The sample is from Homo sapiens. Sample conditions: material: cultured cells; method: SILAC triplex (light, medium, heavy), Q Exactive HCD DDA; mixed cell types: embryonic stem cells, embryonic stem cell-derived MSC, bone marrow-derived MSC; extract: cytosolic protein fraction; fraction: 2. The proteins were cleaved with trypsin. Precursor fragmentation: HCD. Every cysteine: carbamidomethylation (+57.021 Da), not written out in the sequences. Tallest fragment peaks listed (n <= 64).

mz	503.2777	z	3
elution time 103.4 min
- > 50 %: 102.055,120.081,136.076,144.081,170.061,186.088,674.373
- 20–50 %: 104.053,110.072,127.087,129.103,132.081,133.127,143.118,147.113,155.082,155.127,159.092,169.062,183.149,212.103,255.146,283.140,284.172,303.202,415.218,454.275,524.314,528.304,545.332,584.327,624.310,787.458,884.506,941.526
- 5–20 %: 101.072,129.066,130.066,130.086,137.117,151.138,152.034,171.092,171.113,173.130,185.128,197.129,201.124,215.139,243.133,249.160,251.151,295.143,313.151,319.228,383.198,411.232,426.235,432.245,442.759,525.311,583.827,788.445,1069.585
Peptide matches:
- GQVGPGAGPLELEGVK (99%)
PTMs: none
Monoisotopic mass: 1506.8042 Da
Precursor error: +4.7 ppm
Intensity explained: 42%
Protein: Vasorin (VASN, Q6EMK4)
Position in protein: 613-628
Protein's organism: Homo sapiens
Residues whose order the peaks leave open: G1-Q2, V3-G4, G6-A7, G14-V15
Ions assigned: 101.072 is imm(Q); 102.055 is imm(E); 129.103 is y1-18; 130.086 is y1-17; 147.113 is y1; 169.062 is b2-17; 186.088 is b2; 212.103 is internal GPG; 283.140 is internal GPGA; 303.202 is y3; 415.218 is y4-17; 432.245 is y4; 442.759 is y8^2+; 528.304 is y5-17; 545.332 is y5; 583.827 is y12^2+; 584.327 is y12^2+ 13C; 624.310 is b8; 674.373 is y6; 787.458 is y7; 884.506 is y8; 941.526 is y9; 1069.585 is y11